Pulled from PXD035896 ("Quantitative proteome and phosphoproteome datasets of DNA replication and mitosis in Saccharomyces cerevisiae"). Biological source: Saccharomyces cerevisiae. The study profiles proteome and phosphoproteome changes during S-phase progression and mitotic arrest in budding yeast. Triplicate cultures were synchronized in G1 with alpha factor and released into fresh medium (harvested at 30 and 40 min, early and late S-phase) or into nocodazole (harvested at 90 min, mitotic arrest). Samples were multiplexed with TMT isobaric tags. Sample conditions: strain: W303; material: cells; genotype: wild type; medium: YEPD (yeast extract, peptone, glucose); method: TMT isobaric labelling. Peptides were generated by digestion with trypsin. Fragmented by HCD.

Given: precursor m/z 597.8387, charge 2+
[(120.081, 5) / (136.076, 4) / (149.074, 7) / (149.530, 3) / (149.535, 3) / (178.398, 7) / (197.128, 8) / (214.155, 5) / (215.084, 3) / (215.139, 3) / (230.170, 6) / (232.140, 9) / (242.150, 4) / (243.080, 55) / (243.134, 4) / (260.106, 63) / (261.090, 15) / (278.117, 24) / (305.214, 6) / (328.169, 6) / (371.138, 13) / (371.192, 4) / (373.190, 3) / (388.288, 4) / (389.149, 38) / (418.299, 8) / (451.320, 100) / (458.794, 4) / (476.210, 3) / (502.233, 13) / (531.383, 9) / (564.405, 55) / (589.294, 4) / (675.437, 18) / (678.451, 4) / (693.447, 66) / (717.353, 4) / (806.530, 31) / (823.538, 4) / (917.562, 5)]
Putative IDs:
1. (+42.01)-SMQIEIK(+304.21), secure, 99%
Modified residues: acetylation on the N-terminus and a TMTpro tag on K7
Elemental formula: C46[13C]7H92N10[15N]2O16S
Mass error: -1.8 ppm
Matched intensity: 80%
Bonds covered: 5 of 6
Protein's organism: Saccharomyces cerevisiae
Residues the ladder does not order: S1-M2
Peak identities:
451.320,y1
564.405,y2
693.447,y3
806.530,y4
261.090,b2
389.149,b3
502.233,b4
675.437,y3-H2O
917.562,y5-NH3
458.794,y5-H2O^2
243.080,b2-H2O
371.138,b3-H2O
214.155,int QI-CO
215.139,int IE-CO
242.150,int QI
243.134,int IE
260.106,int MQ
371.192,int QIE
373.190,int MQI
305.214,cleaved tag